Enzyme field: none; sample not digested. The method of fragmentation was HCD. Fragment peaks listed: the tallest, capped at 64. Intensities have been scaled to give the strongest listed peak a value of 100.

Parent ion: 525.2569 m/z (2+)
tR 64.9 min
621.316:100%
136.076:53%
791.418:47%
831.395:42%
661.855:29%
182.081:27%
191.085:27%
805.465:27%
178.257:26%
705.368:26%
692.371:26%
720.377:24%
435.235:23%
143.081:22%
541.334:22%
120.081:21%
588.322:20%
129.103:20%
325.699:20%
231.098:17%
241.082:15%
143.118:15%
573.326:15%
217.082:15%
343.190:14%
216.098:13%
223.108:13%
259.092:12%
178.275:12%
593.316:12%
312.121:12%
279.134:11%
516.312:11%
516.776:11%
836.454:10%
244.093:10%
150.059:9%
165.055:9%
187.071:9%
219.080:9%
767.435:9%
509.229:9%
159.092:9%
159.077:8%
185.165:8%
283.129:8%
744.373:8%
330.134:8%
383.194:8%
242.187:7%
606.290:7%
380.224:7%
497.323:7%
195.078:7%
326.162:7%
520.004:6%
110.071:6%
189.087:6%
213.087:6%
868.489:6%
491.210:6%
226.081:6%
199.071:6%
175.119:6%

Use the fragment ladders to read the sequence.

The 2+ precursor at m/z 525.2569 corresponds to a neutral mass of 1048.499 Da.

y series, C-terminal residue first, counted from water plus a proton (19.018):
y1 182.081: +163.063 = Y
y2 279.134: +97.053 = P
y3 435.235: +156.101 = R
y4 621.316: +186.081 = W
y5 720.377: +99.061 = V
y6 791.418: +71.041 = A
Remainder from the last y ion to MH+: 258.09 = possibly E + E

b ladder, starting at 1.007 for a proton, read from the N-terminus:
b2 259.092: +258.085 = possibly E + E
b3 330.134: +71.042 = A

Putting the steps together: {258.085}AVWRPY. This is not a full sequence.

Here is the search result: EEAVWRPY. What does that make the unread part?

- EE: calculated 258.085, observed 258.085
Total: 1048.498 Da calculated, 1048.499 Da from the precursor.

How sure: 99%
Fragment assignments:
  621.316 y(4)
  136.076 Imm-Y
  791.418 y(6)
  182.081 y(1)
  720.377 y(5)
  435.235 y(3)
  231.098 a(2)
  241.082 b(2)-H2O
  259.092 b(2)
  312.121 b(3)-H2O
  279.134 y(2)
  159.092 Imm-W
  330.134 b(3)